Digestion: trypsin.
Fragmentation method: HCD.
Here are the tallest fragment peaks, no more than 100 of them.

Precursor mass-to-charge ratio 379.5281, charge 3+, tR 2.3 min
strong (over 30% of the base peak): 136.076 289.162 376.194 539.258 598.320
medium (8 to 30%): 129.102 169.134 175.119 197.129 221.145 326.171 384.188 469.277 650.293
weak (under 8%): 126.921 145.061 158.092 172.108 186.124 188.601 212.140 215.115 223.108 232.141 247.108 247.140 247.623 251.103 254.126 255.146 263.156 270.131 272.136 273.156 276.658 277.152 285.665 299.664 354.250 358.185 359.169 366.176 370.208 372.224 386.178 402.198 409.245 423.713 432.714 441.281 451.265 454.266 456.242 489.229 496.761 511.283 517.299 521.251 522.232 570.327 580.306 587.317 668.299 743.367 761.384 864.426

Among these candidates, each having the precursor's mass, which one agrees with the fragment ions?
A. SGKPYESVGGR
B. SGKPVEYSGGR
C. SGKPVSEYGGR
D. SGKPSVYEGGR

SGKPVEYSGGR, labeled B.

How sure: 99%
What each peak is: [(175.119, "y1"), (232.141, "y2"), (289.162, "y3"), (376.194, "y4"), (188.601, "y4^2"), (539.258, "y5"), (270.131, "y5^2"), (668.299, "y6"), (384.188, "y7^2"), (864.426, "y8"), (432.714, "y8^2"), (496.761, "y9^2"), (145.061, "b2"), (273.156, "b3"), (370.208, "b4"), (469.277, "b5"), (598.320, "b6"), (299.664, "b6^2"), (761.384, "b7"), (158.092, "y1-NH3"), (215.115, "y2-NH3"), (272.136, "y3-NH3"), (358.185, "y4-H2O"), (359.169, "y4-NH3"), (521.251, "y5-H2O"), (522.232, "y5-NH3"), (650.293, "y6-H2O"), (423.713, "y8-H2O^2"), (255.146, "b3-H2O"), (451.265, "b5-H2O"), (580.306, "b6-H2O"), (743.367, "b7-H2O"), (441.281, "a5"), (570.327, "a6"), (169.134, "internal-PV-CO"), (186.124, "internal-GK"), (197.129, "internal-PV"), (223.108, "internal-YS-CO"), (251.103, "internal-YS"), (326.171, "internal-PVE"), (454.266, "internal-KPVE"), (136.076, "Y immonium")]